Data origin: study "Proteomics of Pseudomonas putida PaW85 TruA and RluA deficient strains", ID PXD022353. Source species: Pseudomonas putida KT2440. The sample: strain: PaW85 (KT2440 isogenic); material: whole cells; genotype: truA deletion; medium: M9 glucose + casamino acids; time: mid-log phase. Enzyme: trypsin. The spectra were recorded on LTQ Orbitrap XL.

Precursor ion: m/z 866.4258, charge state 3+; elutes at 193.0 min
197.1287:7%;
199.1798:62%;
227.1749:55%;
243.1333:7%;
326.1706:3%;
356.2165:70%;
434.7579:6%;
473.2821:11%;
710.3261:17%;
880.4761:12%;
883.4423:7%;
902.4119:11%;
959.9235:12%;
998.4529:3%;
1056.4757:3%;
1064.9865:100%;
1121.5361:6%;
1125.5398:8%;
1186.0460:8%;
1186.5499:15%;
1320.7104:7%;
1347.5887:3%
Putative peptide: IIELPLDAQEQAMFDHSADQVAR
Confidence: 0.90
Monoisotopic mass: 2596.2592 Da; Error: -1.4 ppm; Share of listed intensity explained: 87%; Protein match: Probable malate dehydrogenase (mdh, Q88Q44); Protein positions: 248-270; Observed mass: 2596.256 Da; Stretches of unproven order: P5-L6, A8-Q11, A12-F14, H16-D19, Q20-R23
Labelled peaks: a2 at 199.18 | b2 at 227.17 | internal IE at 243.13 | internal PLD at 326.17 | b3 at 356.22 | y4 at 473.28 | y8 at 883.44 | y16^2 at 902.41 | y17^2 at 959.92 | y9 at 998.45 | y19-17^2 at 1056.48 | y19^2 at 1064.99 | y20^2 at 1121.54 | y21^2 at 1186.05 | y21^2 isotope at 1186.55 | y12 at 1347.59